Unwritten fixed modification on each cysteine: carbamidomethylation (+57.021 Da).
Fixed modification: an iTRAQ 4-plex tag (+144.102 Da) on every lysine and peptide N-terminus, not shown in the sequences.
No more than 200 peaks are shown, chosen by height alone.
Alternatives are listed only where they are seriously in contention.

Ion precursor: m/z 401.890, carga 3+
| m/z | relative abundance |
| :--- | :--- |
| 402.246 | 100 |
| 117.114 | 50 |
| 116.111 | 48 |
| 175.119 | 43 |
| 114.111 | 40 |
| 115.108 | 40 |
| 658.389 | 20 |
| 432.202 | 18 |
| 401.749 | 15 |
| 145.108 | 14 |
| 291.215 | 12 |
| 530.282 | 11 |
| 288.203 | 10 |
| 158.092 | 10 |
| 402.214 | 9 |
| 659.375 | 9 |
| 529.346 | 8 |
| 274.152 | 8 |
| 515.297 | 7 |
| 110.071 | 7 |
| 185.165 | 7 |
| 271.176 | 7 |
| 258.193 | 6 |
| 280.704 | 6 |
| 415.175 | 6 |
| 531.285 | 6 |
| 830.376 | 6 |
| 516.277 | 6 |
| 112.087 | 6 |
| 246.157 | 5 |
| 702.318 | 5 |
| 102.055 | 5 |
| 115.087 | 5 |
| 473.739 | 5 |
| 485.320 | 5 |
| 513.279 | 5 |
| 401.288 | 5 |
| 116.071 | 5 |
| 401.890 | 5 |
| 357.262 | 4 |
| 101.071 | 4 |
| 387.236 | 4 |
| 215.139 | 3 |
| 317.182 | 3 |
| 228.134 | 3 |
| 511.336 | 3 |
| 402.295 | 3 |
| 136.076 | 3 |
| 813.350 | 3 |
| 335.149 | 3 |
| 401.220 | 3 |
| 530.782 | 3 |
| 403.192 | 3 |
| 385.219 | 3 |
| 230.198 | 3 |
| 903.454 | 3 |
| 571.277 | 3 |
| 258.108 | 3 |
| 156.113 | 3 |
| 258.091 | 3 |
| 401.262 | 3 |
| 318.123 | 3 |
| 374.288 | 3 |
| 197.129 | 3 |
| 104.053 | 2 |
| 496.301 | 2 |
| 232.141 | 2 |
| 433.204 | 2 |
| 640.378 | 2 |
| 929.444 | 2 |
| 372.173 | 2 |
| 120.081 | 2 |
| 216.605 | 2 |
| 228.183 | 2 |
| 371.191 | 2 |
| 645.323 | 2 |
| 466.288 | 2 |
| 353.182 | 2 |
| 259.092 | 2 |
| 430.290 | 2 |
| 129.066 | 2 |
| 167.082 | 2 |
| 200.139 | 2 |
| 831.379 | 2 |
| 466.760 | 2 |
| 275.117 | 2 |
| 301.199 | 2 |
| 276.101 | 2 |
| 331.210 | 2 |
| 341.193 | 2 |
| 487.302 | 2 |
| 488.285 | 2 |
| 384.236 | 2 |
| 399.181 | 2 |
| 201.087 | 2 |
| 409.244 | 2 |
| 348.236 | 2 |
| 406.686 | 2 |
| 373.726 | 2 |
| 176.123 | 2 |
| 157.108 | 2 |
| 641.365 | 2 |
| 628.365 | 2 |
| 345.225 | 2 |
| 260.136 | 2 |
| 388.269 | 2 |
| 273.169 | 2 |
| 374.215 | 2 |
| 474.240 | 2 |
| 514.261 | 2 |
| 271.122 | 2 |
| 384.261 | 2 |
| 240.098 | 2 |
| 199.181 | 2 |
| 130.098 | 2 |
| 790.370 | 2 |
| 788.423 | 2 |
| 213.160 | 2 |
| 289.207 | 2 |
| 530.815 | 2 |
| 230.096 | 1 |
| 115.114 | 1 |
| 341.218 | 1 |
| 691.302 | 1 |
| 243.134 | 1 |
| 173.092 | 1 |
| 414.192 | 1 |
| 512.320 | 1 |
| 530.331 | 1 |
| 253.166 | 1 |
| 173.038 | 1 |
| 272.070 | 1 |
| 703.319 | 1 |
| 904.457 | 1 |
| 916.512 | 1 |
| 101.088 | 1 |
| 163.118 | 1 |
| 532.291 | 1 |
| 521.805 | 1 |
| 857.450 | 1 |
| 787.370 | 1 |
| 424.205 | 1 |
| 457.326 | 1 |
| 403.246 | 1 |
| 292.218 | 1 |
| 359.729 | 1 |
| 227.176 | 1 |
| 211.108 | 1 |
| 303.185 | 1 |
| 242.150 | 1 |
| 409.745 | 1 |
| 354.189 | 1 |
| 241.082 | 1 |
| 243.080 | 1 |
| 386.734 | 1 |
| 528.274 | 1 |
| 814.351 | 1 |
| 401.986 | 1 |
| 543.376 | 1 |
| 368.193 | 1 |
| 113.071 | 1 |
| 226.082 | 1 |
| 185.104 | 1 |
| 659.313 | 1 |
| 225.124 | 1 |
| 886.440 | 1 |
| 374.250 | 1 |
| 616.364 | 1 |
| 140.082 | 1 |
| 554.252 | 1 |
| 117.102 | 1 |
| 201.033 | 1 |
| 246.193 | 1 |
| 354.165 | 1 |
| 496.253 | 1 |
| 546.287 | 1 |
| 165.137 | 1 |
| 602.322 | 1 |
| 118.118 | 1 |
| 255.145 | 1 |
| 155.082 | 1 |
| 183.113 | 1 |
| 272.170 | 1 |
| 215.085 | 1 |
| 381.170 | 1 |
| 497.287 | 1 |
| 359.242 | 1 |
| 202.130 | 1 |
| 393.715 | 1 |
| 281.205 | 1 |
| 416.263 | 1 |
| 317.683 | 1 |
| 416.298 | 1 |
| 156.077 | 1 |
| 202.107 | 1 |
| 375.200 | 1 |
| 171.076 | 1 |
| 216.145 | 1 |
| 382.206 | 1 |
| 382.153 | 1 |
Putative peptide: LVQMRPCR 0.99
Modified residues: only the fixed ones
Explained intensity: 41%
Cleavages seen: 7 of 7
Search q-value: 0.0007
Protein: Predicted gene, 49661 (Gm49661, A0A1L1STL9)
Residues: 92-99
Taxon: Mus musculus
Precursor neutral mass: 1202.648 Da
Order not fixed by the main ion series: none
Fragment assignments: y1+ 175.119; y2+ 335.149; y3+ 432.202; y3++ 216.605; y6++ 424.205; y7++ 473.739; b1+ 258.193; b2+ 357.262; b3+ 485.320; b4+ 616.364; b5++ 386.734; y1-H2O+ 157.108; y1-NH3+ 158.092; y2-NH3+ 318.123; y3-H2O+ 414.192; y3-NH3+ 415.175; y4-NH3+ 571.277; y5-NH3+ 702.318; y6-NH3+ 830.376; y7-NH3+ 929.444; a1+ 230.198; a3+ 457.326; precursor+++ 401.890; Q immonium 101.071; M immonium 104.053; R-NH3 immonium 112.087; intact tag 145.108; reporter ion 114.111; reporter ion 115.108; reporter ion 115.114; reporter ion 116.111; reporter ion 117.102; reporter ion 117.114; reporter ion 13C 118.118; y1+ 13C 176.123; y3+ 13C 433.204; y7++ 13C 474.240; y5-NH3+ 13C 703.319; y6-NH3+ 13C 831.379

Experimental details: Sample origin: Mus musculus. The sample: material: sperm; itraq mix: Cmtm4 knockout and wild type. Protease used: trypsin. The data come from Q Exactive.